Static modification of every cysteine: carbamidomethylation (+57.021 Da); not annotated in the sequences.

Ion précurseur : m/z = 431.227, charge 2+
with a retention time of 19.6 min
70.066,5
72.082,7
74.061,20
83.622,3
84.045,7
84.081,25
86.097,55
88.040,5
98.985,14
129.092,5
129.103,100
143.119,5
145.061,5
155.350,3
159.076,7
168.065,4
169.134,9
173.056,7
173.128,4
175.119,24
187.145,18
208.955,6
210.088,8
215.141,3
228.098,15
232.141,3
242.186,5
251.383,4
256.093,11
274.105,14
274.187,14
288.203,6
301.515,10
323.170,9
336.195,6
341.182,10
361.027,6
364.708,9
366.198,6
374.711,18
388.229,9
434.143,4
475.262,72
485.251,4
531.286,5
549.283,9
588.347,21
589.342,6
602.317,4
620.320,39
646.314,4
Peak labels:
175.119,y(1) +R
274.187,y(2) +V
388.229,y(3) +N
475.262,y(4) +S
588.347,y(5) +I
173.056,b(2) +DG
274.105,b(3) +T
336.195,y(6)-H2O++
364.708,y(7)-H2O++
256.093,b(3)-H2O
88.040,a(1)
145.061,a(2)
72.082,Imm-V
74.061,Imm-T
86.097,Imm-L/I
Candidate: DGTISNVR
Confidence: confident, 99%
Not ruled out: none
Backbone bonds with an ion: 6 of 7; Source protein: Large ribosomal subunit assembly factor BipA (typA, A0ABY6IB10); Location: 259-266; Species: Streptomyces peucetius; Measured neutral mass: 860.439 Da; Order not fixed by the main ion series: D1-G2

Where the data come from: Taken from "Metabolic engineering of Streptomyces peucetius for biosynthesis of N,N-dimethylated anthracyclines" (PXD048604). The material is from Streptomyces peucetius subsp. caesius. Proteolysis was carried out with trypsin. Mass spectrometer Q Exactive HF, fragmentation HCD.